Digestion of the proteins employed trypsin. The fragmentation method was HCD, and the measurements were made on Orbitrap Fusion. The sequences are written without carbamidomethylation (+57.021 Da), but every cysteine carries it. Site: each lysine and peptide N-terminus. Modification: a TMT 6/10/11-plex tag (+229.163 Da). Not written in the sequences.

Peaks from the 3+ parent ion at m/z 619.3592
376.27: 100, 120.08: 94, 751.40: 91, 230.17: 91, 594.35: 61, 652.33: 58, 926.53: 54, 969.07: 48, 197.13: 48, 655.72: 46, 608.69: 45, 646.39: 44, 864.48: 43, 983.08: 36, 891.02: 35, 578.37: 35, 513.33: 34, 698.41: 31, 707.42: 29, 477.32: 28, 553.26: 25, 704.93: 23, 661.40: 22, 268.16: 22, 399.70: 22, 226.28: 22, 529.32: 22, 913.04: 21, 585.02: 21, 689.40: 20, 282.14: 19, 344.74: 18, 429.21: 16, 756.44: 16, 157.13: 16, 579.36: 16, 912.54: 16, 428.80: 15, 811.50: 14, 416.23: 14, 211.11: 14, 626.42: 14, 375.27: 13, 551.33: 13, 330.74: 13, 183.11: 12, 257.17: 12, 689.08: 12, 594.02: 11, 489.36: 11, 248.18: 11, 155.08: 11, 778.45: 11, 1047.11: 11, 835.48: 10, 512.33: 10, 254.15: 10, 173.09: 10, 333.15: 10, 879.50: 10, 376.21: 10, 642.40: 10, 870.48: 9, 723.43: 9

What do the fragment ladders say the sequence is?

Precursor m/z 619.3592, charge 3+, neutral mass 1855.056 Da.

y ions: C-terminus first, starting mass water plus a proton (19.018):
y1 376.27: +357.25 = K(+229.16)
y2 477.32: +101.05 = T
y3 578.37: +101.05 = T
y4 707.42: +129.05 = E
y5 778.45: +71.03 = A
y6 879.50: +101.05 = T
Remainder from the last y ion to MH+: 976.56 = a gap (residues unknown)

Reading from the N-terminal end, the b series starts at a proton (1.007):
b2 553.26: +552.25 = perhaps C(+57.02) + Y, after taking off the terminal +229.16 (order unknown)
b3 652.33: +99.07 = V
b4 751.40: +99.07 = V
b5 864.48: +113.08 = L/I

The complement of y 879.50 lies 113.09 from b 864.48: L/I

These steps get as far as {552.25}VVLLTAETTK, leaving the gaps open. Each L may be isoleucine.

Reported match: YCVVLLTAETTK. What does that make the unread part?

(tmt)-YC(cam) accounts for the 552.25 gap (calc. 552.257).
The peptide's calculated mass is 1855.053 Da.

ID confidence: confident, 99%
Peak labels: 376.27 is y1 | 477.32 is y2 | 578.37 is y3 | 707.42 is y4 | 778.45 is y5 | 879.50 is y6 | 553.26 is b2 | 652.33 is b3 | 751.40 is b4 | 864.48 is b5 | 689.40 is y4-H2O | 230.17 is tag ion